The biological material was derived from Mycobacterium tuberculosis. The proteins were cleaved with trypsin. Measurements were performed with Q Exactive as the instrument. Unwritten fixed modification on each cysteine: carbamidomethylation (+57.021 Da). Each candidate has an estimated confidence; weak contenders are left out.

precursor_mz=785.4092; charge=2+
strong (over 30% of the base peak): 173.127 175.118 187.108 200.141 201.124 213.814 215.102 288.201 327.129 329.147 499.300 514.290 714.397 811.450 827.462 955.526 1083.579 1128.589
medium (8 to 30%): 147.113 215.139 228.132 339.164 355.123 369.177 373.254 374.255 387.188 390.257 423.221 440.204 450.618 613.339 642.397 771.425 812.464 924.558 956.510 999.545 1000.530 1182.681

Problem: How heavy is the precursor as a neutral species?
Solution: The neutral mass is 1568.804 Da, from (m/z − 1.00728) × 2.

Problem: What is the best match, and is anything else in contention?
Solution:
* DVNIEEVEKPELR	confident

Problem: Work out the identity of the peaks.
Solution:
175.118: y1
288.201: y2
514.290: y4
642.397: y5
771.425: y6
999.545: y8
1128.589: y9
215.102: b2
329.147: b3
187.108: a2
Likely co-fragmented peptide: TVADVQQITNPNLR, charge 2, m/z 784.92; its peaks: b2 201.124, b4 387.188, y4 499.300, y5 613.339, y8 955.526, y9 1083.579